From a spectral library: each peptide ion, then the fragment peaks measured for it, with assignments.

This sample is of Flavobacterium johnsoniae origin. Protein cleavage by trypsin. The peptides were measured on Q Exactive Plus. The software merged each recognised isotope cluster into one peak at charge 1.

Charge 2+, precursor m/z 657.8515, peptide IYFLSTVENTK
101.07 37
109.76 5
110.07 15
118.58 5
120.08 42 F immonium
128.11 19
129.07 8
129.10 26 y1-H2O
130.09 11 y1-NH3
136.08 99 Y immonium
136.53 6
138.09 12
147.11 34 y1
175.12 18
183.11 7
196.14 26
197.13 27
199.18 12
208.07 6
211.14 100
214.15 47
214.34 9
215.14 17
224.14 21
225.12 11
233.16 19
239.14 40
242.15 10
242.90 6
249.16 79 a2
267.13 27
277.15 76 b2
278.11 10
283.14 16
310.73 7
333.17 6
352.20 18
353.18 62
362.20 11 y3
370.21 10
377.02 6
379.20 6
401.29 6
424.22 13 b3
434.23 7
438.27 6
449.93 6
451.27 7
491.25 11 y4
502.50 6
529.80 5
547.31 8
716.43 28
717.43 43
760.38 7 y7-H2O
778.39 66 y7
828.47 9
840.37 6
844.50 16
845.50 41
891.47 27 y8
944.56 38
945.55 8
1038.54 50 y9
1054.59 7
1071.60 7
1072.62 66
1295.75 64
Estimated probability: 0.99

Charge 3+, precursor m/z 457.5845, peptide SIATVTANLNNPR
98.59 1
110.07 1
115.09 1
120.08 5
128.05 1
128.11 2
129.10 6
130.09 2
136.08 7
140.08 2
140.45 1
143.12 2
145.10 7 int AT-CO
147.11 3
155.08 3 int AT-H2O
157.10 5
173.09 7 int AT
173.13 62 a2
175.12 6 y1
176.58 2
183.11 1 b2-H2O
185.16 6
186.09 2 int AN
200.14 4 int NL-CO
201.12 18 b2
213.16 3
221.11 1
225.16 4
227.10 1
227.14 1
228.13 2 int NL
234.14 3
254.15 15
270.18 2
272.17 10 y2
284.16 1
284.50 1
298.14 9
337.19 3
347.23 3
355.20 10 b4-H2O
369.19 3 y3-NH3
373.21 2 b4
379.23 2
386.21 12 y3
411.22 6
417.21 2
418.26 5
422.89 3
426.23 3
444.24 1
454.27 5 b5-H2O
472.77 1
475.26 6
483.23 2 y4-NH3
498.25 1
500.26 35 y4
516.26 1
537.30 1
542.20 1
547.30 2
555.31 2
588.35 3
595.35 2
613.34 11 y5
623.32 4
626.35 3 b7-H2O
644.36 100 b7
672.40 2
701.43 9
710.36 4 y6-NH3
727.38 17 y6
757.43 2
781.39 3 y7-NH3
798.41 9 y7
814.47 6
882.45 2 y8-NH3
899.47 17 y8
Estimated probability: 0.99